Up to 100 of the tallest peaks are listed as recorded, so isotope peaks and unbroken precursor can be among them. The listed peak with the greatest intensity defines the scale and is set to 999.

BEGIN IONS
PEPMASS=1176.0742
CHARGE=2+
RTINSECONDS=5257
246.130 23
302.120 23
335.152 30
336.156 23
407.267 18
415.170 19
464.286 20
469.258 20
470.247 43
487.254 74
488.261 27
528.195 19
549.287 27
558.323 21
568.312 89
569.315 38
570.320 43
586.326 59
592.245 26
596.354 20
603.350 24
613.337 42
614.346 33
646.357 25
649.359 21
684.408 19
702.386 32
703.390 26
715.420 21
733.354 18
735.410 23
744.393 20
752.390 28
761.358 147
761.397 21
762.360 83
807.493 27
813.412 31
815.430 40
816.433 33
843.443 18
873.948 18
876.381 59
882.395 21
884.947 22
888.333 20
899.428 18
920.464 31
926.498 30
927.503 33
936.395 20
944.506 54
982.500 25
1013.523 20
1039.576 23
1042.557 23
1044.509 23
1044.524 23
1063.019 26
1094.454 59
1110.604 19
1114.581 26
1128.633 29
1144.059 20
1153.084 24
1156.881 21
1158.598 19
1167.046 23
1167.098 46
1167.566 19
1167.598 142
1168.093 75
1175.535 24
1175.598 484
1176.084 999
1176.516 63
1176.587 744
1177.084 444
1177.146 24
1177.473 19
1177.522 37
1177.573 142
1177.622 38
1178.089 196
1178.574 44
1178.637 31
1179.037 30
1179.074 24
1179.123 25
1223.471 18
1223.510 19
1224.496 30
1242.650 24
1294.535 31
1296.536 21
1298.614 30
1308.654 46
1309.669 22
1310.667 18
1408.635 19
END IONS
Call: TYGPVLAELIAEM[Oxidation]ADPDTIC[Carbamidomethyl]R
Confidence: 0.99
Chemical formula: C101H163N25O35S2; Error: +6.5 ppm; Intensity explained: 14%; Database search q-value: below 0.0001; Stretches of unproven order: T1-A7, E8-L9, M13-A14, P16-D17, T18-I19, C20-R21
Fragment annotation: y6 761.358, y6 13C 762.360, y7 876.381, y9 1094.454, b9 944.506, b6-18 613.337, b9-18 13C 927.503, b6-18 13C 614.346, b7 702.386, b8-18 813.412, y11 1294.535, b9-18 926.498, y2 335.152, b11 1128.633, y4 549.287, b7 13C 703.390, b10-18 1039.576, precursor-18(2+) 1167.046, precursor-64(2+) 1144.059, b11-18 1110.604, precursor-17(2+) 1167.566, y10 1223.510

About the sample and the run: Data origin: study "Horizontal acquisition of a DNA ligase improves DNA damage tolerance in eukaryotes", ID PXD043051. Species sampled: Adineta vaga. Recorded for this sample: material: whole animal soluble protein extract. Enzyme: trypsin. Acquisition instrument: timsTOF Pro.